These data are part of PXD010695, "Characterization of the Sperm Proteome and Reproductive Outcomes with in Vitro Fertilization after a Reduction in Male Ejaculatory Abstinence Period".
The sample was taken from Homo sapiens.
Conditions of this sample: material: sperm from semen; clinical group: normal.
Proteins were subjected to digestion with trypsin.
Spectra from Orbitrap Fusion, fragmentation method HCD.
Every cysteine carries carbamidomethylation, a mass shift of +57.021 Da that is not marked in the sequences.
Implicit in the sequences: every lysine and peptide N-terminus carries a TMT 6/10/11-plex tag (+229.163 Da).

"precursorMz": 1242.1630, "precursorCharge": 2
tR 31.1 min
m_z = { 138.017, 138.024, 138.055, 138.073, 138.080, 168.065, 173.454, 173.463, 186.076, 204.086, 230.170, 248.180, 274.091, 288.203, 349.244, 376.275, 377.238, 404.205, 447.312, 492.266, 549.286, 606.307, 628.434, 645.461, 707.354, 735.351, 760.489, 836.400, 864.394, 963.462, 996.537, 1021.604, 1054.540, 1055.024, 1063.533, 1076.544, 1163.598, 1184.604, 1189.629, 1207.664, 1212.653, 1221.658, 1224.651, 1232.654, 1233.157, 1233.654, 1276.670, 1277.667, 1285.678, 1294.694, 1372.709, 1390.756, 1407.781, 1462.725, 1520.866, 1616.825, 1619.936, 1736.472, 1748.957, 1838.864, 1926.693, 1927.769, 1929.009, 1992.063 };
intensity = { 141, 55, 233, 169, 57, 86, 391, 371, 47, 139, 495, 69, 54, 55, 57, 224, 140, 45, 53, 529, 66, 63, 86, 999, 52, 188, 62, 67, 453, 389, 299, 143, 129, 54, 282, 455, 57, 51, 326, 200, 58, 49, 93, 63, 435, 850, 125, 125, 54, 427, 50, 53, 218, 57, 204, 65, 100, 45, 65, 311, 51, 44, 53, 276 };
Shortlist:
* FDGGEEVLISGEFNDLRK (confidence 99%)
Modifications: only the fixed ones
Theoretical neutral mass: 2482.3109 Da
Precursor error: +0.2 ppm
Bond coverage: 14 of 17
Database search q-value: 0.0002
Precursor neutral mass: 2482.311 Da
Assigned peaks: 230.170 whole tag | 349.244 a1+ | 376.275 y1+ | 377.238 b1+ | 492.266 b2+ | 549.286 b3+ | 606.307 b4+ | 628.434 y3-NH3+ | 645.461 y3+ | 707.354 a5+ | 735.351 b5+ | 760.489 y4+ | 836.400 a6+ | 864.394 b6+ | 963.462 b7+ | 996.537 y16++ | 1021.604 y6+ | 1076.544 b8+ | 1189.629 b9+ | 1207.664 y8+ | 1233.157 parent-H2O++ | 1233.654 parent-NH3++ | 1276.670 b10+ | 1277.667 y9-NH3+ | 1294.694 y9+ | 1390.756 y10-NH3+ | 1407.781 y10+ | 1462.725 b12+ | 1520.866 y11+ | 1619.936 y12+ | 1838.864 b15+ | 1992.063 y16+